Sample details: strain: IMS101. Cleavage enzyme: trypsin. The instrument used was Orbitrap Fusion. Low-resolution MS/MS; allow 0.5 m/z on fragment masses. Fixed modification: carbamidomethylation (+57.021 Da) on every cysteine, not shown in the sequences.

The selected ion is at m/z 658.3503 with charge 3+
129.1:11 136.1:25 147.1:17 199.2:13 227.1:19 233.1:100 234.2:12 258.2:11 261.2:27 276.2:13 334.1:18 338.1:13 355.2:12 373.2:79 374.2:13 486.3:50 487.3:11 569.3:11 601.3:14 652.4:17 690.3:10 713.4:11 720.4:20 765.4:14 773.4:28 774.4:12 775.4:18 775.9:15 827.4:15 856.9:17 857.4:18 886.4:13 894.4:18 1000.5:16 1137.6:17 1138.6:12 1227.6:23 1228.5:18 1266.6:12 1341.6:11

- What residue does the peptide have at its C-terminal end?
  It is lysine (K).

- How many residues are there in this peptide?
  It contains 17 residues.

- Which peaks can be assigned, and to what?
  147.1 (y1+ +K) | 276.2 (y2+ +E) | 373.2 (y3+ +P) | 486.3 (y4+ +L) | 601.3 (y5+ +D) | 773.4 (y7+ +TA) | 886.4 (y8+ +I) | 1000.5 (y9+ +N) | 1137.6 (y10+ +H) | 569.3 (y10++) | 1266.6 (y11+ +E) | 690.3 (y12++ +I) | 775.4 (y14++ +GI) | 857.4 (y15++ +Y) | 261.2 (b2+ +LF) | 129.1 (y1-H2O+) | 258.2 (y2-H2O+) | 355.2 (y3-H2O+) | 233.1 (a2+) | 652.4 (p-H2O+++) | 136.1 (imm. Y) | 374.2 (y3+ isotope) | 774.4 (y7+ isotope) | 1138.6 (y10+ isotope)

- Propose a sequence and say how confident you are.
  1) LFYGIIEHNITADLPEK [firm]

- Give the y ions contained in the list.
  y1, y2, y3, y4, y5, y7, y8, y9, y10, y11, y12, y14 and y15.

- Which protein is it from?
  Tetratricopeptide TPR_2 (Tery_0626, Q118K6), residues 1598 to 1614.

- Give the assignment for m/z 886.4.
  The ion y8+ accounts for m/z 886.4: the last 8 residues (ITADLPEK), charge 1+.